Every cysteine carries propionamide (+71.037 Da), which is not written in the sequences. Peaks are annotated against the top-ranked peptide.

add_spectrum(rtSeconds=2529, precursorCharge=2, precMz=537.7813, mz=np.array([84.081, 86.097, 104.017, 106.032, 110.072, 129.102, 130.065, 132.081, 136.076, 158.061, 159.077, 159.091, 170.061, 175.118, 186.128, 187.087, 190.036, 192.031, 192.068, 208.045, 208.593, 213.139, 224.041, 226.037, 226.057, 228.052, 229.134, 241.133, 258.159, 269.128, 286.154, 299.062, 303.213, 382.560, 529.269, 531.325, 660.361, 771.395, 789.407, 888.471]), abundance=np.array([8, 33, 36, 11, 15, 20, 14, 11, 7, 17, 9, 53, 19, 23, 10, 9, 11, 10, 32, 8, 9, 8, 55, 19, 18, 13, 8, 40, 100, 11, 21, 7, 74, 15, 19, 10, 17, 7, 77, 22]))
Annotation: 175.118 [y1], 303.213 [y2], 531.325 [y4], 660.361 [y5], 789.407 [y6], 888.471 [y7], 286.154 [b2], 771.395 [y6-H2O], 258.159 [a2], 529.269 [prec-NH3++], 84.081 [imm. K-NH3], 86.097 [imm. L/I], 159.091 [imm. W]
Rank 1: WVEEIDKR
Reliability: 50%
Alternatives: WVEELDKR (confidence 50%)
Measured neutral mass: 1073.548 Da

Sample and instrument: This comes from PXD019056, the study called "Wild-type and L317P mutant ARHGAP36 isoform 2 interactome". Sample from Mus musculus. Sample conditions: strain: NIH-3T3; material: fibroblast cells; treatment: retroviral transduction of ARHGAP36-LAP; time: 24 hours after transduction; medium: DMEM with 10% calf serum; extract: LAP tandem affinity purification (anti-GFP and S-protein beads), on-bead digest. Cleavage enzyme: trypsin.